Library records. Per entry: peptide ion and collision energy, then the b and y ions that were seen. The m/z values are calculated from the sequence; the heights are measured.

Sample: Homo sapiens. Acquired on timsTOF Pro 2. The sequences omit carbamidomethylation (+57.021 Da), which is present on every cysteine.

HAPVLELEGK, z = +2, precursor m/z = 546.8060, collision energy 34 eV
333.177 38 y3+
405.224 48 b4+
446.261 100 y4+
518.309 34 b5+
575.304 53 y5+
647.351 56 b6+
688.388 70 y6+
760.435 12 b7+
787.456 42 y7+
884.509 84 y8+
889.478 20 b8+
946.499 42 b9+
955.546 33 y9+

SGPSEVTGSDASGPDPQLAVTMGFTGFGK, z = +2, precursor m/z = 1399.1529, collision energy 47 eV
351.203 100 y3+
557.257 53 b6+
844.402 59 y8+
917.385 64 b10+
1344.555 12 b15+

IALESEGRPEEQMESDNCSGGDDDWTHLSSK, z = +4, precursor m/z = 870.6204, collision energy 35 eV
298.213 60 b3+
321.177 24 y3+
427.255 34 b4+
429.727 34 y7++
434.261 42 y4+
487.241 100 y8++
571.320 35 y5+
630.778 46 y11++
643.330 42 b6+
659.289 47 y12++
670.328 53 b12++
672.367 21 y6+
702.805 45 y13++
782.820 33 y14++
839.842 35 y15++
856.452 23 b8+
858.447 14 y7+
897.355 26 y16++
940.871 39 y17++
1070.913 42 y19++
1082.548 40 b10+
1088.501 29 y9+
1110.463 34 b20++
1199.463 34 y21++
1211.590 13 b11+
1260.549 12 y11+
1317.571 10 y12+
1404.553 21 b25++
1404.603 22 y13+

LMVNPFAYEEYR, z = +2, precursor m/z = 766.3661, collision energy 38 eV
458.243 73 b4+
596.267 35 y4+
759.331 100 y5+
830.368 84 y6+
977.436 47 y7+
1074.489 52 y8+
1188.532 24 y9+
1287.600 31 y10+

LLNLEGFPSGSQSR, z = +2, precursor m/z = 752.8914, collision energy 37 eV
341.218 78 b3+
390.210 28 y3+
477.242 60 y4+
583.345 25 b5+
621.295 72 y6+
718.348 100 y7+
787.435 7 b7+
865.416 45 y8+
922.438 56 y9+
971.520 23 b9+
1051.480 37 y10+
1164.564 42 y11+
1278.607 35 y12+

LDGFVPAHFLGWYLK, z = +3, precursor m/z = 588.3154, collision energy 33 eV
260.197 98 y2+
433.208 56 b4+
616.335 53 y10++
666.361 62 y5+
767.914 54 y13++
779.445 86 y6+
926.513 100 y7+
1134.609 51 y9+
1231.662 70 y10+

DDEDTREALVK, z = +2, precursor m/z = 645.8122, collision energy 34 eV
246.181 28 y2+
359.265 43 y3+
430.302 100 y4+
732.279 63 b6+
816.494 6 y7+
861.322 36 b7+
931.521 82 y8+
932.359 33 b8+
1045.443 34 b9+
1060.563 58 y9+
1144.512 48 b10+

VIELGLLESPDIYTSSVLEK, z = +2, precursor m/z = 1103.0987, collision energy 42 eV
276.155 83 y2+
342.202 64 b3+
455.286 38 b4+
512.308 46 b5+
625.392 77 b6+
662.372 17 y6+
738.476 55 b7+
763.420 18 y7+
867.519 44 b8+
926.483 13 y8+
954.551 100 b9+
1039.567 24 y9+
1166.630 8 b11+
1251.647 24 y11+
1338.679 25 y12+
1442.778 14 b13+
1467.721 42 y13+
1580.805 25 y14+

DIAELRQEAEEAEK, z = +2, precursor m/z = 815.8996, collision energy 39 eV
429.198 75 b4+
476.235 65 y4+
1026.521 100 b9+
1155.564 54 b10+
1284.607 29 b11+
1484.686 100 b13+

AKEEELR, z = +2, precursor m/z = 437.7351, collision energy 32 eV
288.203 30 y2+
417.246 21 y3+
546.288 14 y4+
675.331 100 y5+
803.426 11 y6+

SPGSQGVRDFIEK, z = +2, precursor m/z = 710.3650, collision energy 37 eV
536.308 58 y4+
651.335 51 y5+
807.436 22 y6+
884.422 100 b9+
963.526 59 y8+
1031.490 34 b10+
1091.584 9 y9+
1144.575 34 b11+
1235.638 67 y11+
1273.617 22 b12+